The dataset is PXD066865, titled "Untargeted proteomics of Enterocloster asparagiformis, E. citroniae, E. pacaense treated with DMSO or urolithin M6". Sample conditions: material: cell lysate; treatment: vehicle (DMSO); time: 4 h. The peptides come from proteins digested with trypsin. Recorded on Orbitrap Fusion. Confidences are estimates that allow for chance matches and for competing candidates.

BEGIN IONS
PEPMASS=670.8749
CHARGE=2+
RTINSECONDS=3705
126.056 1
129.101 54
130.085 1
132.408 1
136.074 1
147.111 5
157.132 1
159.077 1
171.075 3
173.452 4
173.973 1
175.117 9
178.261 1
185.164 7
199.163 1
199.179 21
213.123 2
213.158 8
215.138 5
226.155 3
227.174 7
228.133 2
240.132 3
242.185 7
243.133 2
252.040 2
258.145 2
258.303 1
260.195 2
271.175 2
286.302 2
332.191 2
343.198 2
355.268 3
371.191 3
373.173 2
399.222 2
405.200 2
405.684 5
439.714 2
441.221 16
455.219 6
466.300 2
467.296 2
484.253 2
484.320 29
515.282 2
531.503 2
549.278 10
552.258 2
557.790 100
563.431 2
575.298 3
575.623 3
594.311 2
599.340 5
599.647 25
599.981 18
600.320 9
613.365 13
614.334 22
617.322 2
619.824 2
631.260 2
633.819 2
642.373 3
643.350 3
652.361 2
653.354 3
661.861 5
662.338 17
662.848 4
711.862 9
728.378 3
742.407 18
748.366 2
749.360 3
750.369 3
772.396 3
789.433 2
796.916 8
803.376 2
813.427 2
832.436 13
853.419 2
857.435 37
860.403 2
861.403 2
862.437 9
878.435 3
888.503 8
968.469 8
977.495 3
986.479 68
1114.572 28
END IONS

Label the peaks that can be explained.
y1 +R = 175.12, y5 = 613.37, y6 +E = 742.41, y8 +ED = 986.48, y9 +K = 1114.57, y9²⁺ = 557.79, y10²⁺ +L = 614.33, b2 +LL = 227.17, b3 +K = 355.27, b4 +E = 484.32, b5 +D = 599.34, b6 +E = 728.38, b7 +E = 857.44, y2-NH3 = 271.18, y4-NH3 = 467.30, y8-H2O = 968.47, y9-NH3²⁺ = 549.28, b4-H2O = 466.30, b10-NH3²⁺ = 575.30, a2 = 199.18, precursor-H2O²⁺ = 661.86, internal-VI-CO = 185.16, internal-VI = 213.16, internal-KE-H2O = 240.13, internal-LK = 242.19, internal-KE = 258.15, internal-KED = 373.17

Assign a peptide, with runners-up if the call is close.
{"LLKEDEEPVIR": "99%"}

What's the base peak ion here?
That's y9²⁺ at m/z 557.790, in other words the last 9 residues (KEDEEPVIR), charge 2+.

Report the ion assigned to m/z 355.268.
m/z 355.268 = b3; the first 3 residues (LLK), charge 1+.

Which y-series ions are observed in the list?
y1, y5, y6, y8, y9 and y10.